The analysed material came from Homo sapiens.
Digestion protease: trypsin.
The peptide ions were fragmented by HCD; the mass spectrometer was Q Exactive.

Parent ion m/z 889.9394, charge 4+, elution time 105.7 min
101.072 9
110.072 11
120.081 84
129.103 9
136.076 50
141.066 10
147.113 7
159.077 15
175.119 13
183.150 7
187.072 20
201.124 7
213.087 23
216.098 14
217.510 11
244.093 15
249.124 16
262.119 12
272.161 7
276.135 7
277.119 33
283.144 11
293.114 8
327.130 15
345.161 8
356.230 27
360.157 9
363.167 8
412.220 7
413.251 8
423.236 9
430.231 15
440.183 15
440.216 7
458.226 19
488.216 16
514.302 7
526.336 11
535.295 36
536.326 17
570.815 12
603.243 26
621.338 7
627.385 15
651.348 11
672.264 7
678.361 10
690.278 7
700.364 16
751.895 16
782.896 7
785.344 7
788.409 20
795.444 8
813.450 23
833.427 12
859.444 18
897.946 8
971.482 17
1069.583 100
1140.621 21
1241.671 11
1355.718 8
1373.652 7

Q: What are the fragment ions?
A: 1069.58 = y9, 120.08 = F immonium, 136.08 = Y immonium, 535.30 = y9(2+), 277.12 = FE internal, 356.23 = LK[+114.0429] internal, 603.24 = PDFQD internal, 213.09 = PD internal, 813.45 = b7, 1140.62 = y10, 187.07 = b2, 788.41 = y6, 458.23 = b5, 859.44 = y7, 971.48 = y16(2+), 536.33 = y4, 249.12 = TF internal, 751.90 = y13(2+), 700.36 = b6, 488.22 = PDFQ internal, 440.18 = FEY internal, 159.08 = a2, 244.09 = QD internal, 327.13 = b4-H2O, 430.23 = y7(2+), 216.10 = NT internal, 175.12 = y1, 570.82 = y10(2+), 262.12 = FN internal, 833.43 = y14(2+), 526.34 = GLK[+114.0429]L internal, 651.35 = y5, 110.07 = H immonium, 1241.67 = y11, 678.36 = y12(2+), 101.07 = Q immonium, 360.16 = PDF internal, 423.24 = y3, 1355.72 = y12, 897.95 = y15(2+), 293.11 = EY internal, 363.17 = FNT internal, 795.44 = b7-H2O, 413.25 = GLK[+114.0429] internal, 276.14 = FQ internal, 272.16 = TGL internal, 621.34 = y11(2+), 201.12 = SI internal, 440.22 = b5-H2O, 690.28 = PDFQDS internal, 514.30 = TGLK[+114.0429] internal

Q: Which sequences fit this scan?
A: {"ADTGLK[+114.0429]LPDFQDSIFEYFNTAPLAHDLTFR": "98%"}

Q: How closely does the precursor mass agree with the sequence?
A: Theoretical m/z = 889.9400, thus error = -0.7 ppm.